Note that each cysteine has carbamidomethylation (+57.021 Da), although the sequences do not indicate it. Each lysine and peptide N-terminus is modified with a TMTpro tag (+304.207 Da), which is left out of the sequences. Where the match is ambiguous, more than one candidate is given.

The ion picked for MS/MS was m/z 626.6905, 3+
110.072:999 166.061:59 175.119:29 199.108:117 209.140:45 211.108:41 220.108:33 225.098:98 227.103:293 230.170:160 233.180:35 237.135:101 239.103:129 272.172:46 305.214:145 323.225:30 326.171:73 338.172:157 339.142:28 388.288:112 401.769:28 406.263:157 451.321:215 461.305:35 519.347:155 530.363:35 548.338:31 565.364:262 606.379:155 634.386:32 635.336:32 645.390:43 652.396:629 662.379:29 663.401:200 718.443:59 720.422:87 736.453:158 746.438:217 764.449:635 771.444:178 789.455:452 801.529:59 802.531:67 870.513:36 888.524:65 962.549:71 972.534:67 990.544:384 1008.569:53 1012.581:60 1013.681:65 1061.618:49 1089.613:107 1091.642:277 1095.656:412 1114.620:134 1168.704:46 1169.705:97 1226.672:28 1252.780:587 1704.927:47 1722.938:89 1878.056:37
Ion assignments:
- H immonium, 110.072
- int(TP), 199.108
- int(VH-CO), 209.140
- int(HS), 225.098
- int(PE), 227.103
- int(VH), 237.135
- cleaved tag, 305.214
- int(PEV), 326.171
- int(HSN), 339.142
- b1, 406.263
- y1, 451.321
- b2, 519.347
- y2-NH3, 548.338
- y2, 565.364
- b3, 606.379
- y3-H2O, 634.386
- b4-H2O, 645.390
- y3, 652.396
- b4, 663.401
- a5, 736.453
- b5-H2O, 746.438
- b5, 764.449
- y4-H2O, 771.444
- y4, 789.455
- y5-H2O, 870.513
- y5, 888.524
- a7, 962.549
- b7-H2O, 972.534
- b7, 990.544
- a8, 1061.618
- b8, 1089.613
- y7, 1114.620
- b9, 1226.672
- prec, 1878.056
ID: TLSGTPEVHSNK (confidence 0.99)
Modified residues: only the fixed ones; Elemental formula: C69[13C]14H138N18[15N]4O26; Precursor mass error: -0.4 ppm; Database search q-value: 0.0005; Species: Homo sapiens; Residues whose order the peaks leave open: P6-E7

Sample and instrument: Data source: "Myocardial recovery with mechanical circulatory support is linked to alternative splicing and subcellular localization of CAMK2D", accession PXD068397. Taxon: Homo sapiens. Enzyme used for proteolysis: trypsin. Analysis was carried out on Q Exactive HF-X. Charge deconvolution was applied to those fragments whose charge was readable.